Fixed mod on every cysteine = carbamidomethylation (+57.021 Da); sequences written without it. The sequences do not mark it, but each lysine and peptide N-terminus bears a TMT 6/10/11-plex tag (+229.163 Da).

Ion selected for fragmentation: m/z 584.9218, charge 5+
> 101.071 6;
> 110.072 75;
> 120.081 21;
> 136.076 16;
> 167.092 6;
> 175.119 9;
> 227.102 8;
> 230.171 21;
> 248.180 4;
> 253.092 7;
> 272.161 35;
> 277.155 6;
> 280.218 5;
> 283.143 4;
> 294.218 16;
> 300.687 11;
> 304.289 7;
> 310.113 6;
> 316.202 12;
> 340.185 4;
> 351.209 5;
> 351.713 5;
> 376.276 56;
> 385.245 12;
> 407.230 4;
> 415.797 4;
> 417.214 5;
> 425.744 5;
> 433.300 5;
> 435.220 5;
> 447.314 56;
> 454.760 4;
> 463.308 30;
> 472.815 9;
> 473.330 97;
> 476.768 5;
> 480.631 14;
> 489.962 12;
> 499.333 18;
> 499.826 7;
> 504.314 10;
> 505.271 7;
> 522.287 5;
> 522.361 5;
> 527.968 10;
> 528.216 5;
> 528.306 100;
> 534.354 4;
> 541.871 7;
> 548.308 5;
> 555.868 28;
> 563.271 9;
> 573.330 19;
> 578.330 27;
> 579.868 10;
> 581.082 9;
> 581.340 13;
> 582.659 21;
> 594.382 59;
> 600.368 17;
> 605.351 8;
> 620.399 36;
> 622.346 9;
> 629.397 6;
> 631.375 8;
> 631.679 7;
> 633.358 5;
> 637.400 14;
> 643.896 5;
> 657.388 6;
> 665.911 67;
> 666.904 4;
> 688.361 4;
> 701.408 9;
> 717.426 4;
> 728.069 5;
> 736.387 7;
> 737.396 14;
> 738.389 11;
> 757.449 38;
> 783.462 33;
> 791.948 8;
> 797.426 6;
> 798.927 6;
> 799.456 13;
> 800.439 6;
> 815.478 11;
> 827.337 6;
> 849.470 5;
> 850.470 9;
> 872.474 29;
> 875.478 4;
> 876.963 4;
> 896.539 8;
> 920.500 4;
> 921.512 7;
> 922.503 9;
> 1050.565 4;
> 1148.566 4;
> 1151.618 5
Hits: {"DAM(ox)LENQTPELFQDVNKPK": "firm"}
Modifications: oxidation on M3
Calculated monoisotopic mass: 2919.5620 Da
Precursor mass error: +3.6 ppm
Intensity explained: 17%
Bond coverage: 9 of 18
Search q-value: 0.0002
Protein: Fatty acid synthase (Fasn, P12785)
Organism: Rattus norvegicus
Measured neutral mass: 2919.573 Da
Stretches of unproven order: D1-M3, L4-L11
What each peak is: {"101.071": "Q immonium", "120.081": "F immonium", "230.171": "tag ion", "376.276": "y1", "415.797": "y3^2", "472.815": "y4^2", "473.330": "y2", "522.361": "y5^2", "563.271": "b3", "579.868": "y6^2", "643.896": "y7^2", "717.426": "y8^2"}
Probably mixed in: DFLMLAQTHSK/3 at m/z 583.67, with y2 463.308, y3 600.368, b3 605.351, b4 736.387, b5 849.470

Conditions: organism=Rattus norvegicus. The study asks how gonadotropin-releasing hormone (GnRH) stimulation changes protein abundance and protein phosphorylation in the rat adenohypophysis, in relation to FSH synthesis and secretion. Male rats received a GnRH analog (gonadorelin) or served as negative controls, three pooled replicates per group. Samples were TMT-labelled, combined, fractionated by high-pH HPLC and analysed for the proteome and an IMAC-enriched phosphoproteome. Digestion: trypsin. The mass spectrometer used was Q Exactive HF, with HCD as the fragmentation method.